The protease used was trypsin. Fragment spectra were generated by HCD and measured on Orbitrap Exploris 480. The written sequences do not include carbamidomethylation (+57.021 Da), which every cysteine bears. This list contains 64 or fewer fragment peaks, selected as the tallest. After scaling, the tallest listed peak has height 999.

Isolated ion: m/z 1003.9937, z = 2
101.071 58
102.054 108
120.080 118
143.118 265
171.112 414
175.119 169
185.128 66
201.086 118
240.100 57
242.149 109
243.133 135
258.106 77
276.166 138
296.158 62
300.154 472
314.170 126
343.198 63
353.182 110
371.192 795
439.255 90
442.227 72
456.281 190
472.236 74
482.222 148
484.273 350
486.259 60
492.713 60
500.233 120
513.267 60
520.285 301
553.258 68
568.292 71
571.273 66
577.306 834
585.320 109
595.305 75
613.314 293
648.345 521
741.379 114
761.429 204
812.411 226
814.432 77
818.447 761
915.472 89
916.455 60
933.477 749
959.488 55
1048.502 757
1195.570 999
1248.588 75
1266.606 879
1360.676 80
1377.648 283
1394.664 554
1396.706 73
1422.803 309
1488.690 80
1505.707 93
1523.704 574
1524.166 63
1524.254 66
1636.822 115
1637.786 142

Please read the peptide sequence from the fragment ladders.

The neutral mass is 2005.973 Da for the 2+ precursor at m/z 1003.9937.

Start at 19.018 (water plus a proton) and follow the y series from the C-terminus:
y1 175.119: +156.101 = R
y2 276.166: +101.047 = T
y4 520.285: +244.119 = tentatively F + P, or L/I + M, order unknown
y5 577.306: +57.021 = G
y6 648.345: +71.039 = A
y7 761.429: +113.084 = L/I
y8 818.447: +57.018 = G
y9 933.477: +115.030 = D
y10 1048.502: +115.025 = D
y11 1195.570: +147.068 = F
y12 1266.606: +71.036 = A
y13 1394.664: +128.058 = Q
y14 1523.704: +129.040 = E
From the last y ion up to MH+: 483.28 = a gap (residues unknown)

The b series goes from the N-terminus, and its starting value is a proton (1.007):
b2 171.112: +170.105 = tentatively A + V, or G + L/I, order unknown
b3 300.154: +129.042 = E
b4 371.192: +71.038 = A
b5 484.273: +113.081 = L/I
b6 613.314: +129.041 = E
b7 741.379: +128.065 = Q
b8 812.411: +71.032 = A
b9 959.488: +147.077 = F

Putting the steps together: <170.105>EALEQAFDDGLAG<244.119>TR. This is not a full sequence. I and L are not distinguished.

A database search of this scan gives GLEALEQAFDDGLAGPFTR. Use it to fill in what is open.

GL accounts for the 170.105 gap (calc. 170.106).
PF accounts for the 244.119 gap (calc. 244.121).
Peptide mass: 2005.975 Da (calculated).

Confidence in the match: very strong, 99%
Fragment matches:
y1	175.119
y2	276.166
y4	520.285
y5	577.306
y6	648.345
y7	761.429
y8	818.447
y9	933.477
y10	1048.502
y11	1195.570
y12	1266.606
y13	1394.664
y14	1523.704
b2	171.112
b3	300.154
b4	371.192
b5	484.273
b6	613.314
b7	741.379
b8	812.411
b9	959.488
y9-18	915.472
y9-17	916.455
y12-18	1248.588
y13-17	1377.648
y14-18	1505.707
b4-18	353.182
b6-18	595.305
a2	143.118
a4	343.198
a5	456.281
a6	585.320
int(AL)	185.128
int(EA)	201.086
int(GLA)	242.149
int(LE)	243.133
int(EQ)	258.106
int(LEA-18)	296.158
int(LEA)	314.170
int(ALEQ)	442.227
immonium Q	101.071
immonium E	102.054
immonium F	120.080